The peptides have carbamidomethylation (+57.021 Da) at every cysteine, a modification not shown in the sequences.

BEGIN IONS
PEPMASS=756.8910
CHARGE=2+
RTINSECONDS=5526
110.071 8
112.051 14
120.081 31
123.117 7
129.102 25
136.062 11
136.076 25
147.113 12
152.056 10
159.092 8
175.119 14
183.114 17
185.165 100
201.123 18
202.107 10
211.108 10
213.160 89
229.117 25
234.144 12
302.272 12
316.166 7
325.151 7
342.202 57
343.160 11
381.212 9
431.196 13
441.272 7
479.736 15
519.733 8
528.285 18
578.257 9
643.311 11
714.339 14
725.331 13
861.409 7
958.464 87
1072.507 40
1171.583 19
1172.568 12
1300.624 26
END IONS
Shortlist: {"IVEVNPFADFFSK": "99%"}
Modifications: none | Calculated monoisotopic mass: 1511.7660 Da | Mass error: +0.9 ppm | Explained intensity: 80% | Backbone bonds with an ion: 11 of 12 | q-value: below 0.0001 | Taxon: Ectocarpus siliculosus | Neutral mass: 1511.767 Da | Order not shown by the fragments: I1-V2
Annotated peaks: 147.11 y1 | 234.14 y2 | 381.21 y3 | 528.29 y4 | 643.31 y5 | 714.34 y6 | 861.41 y7 | 958.46 y8 | 479.74 y8^2 | 1072.51 y9 | 1171.58 y10 | 1300.62 y11 | 213.16 b2 | 342.20 b3 | 441.27 b4 | 129.10 y1-H2O | 185.17 a2 | 201.12 int VE-CO | 211.11 int VE-H2O | 229.12 int VE | 316.17 int PFA | 325.15 int EVN-H2O | 343.16 int EVN | 578.26 int PFADF | 725.33 int PFADFF | 120.08 Imm-F

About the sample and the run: The sample material stems from Ectocarpus siliculosus. Experimental condition: strain: Ec32; material: histones from isolated nuclei; extract: acid-extracted histones, SDS-PAGE gel band, protease digest. Proteins were proteolysed with trypsin. Recorded with HCD fragmentation (instrument: Q Exactive HF-X).